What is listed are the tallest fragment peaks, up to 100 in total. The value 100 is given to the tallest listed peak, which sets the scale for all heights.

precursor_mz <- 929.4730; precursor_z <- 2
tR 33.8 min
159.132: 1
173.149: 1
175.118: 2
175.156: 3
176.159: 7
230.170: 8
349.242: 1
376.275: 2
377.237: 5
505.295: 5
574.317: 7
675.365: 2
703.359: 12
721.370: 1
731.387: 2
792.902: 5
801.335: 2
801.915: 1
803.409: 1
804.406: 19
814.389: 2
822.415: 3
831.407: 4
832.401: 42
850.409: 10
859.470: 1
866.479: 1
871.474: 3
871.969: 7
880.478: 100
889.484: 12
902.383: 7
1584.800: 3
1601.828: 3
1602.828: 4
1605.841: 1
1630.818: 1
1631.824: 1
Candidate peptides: {"[TMT6plex]-S[Phospho]K[TMT6plex]SYLMNTYGR": "30%", "[TMT6plex]-SK[TMT6plex]SY[Phospho]LMNTYGR": "15%", "[TMT6plex]-SK[TMT6plex]SYLMNTY[Phospho]GR": "10%"}
Interpreted peaks (top candidate):
175.118: y1+
230.170: intact tag
731.387: y10++
880.478: parent-H3PO4++

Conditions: Derived from Clostridium acetobutylicum. Recorded for this sample: medium: P2 fermentation medium. The proteins had been digested by trypsin. The peptide ions were fragmented by HCD; the mass spectrometer was Q Exactive.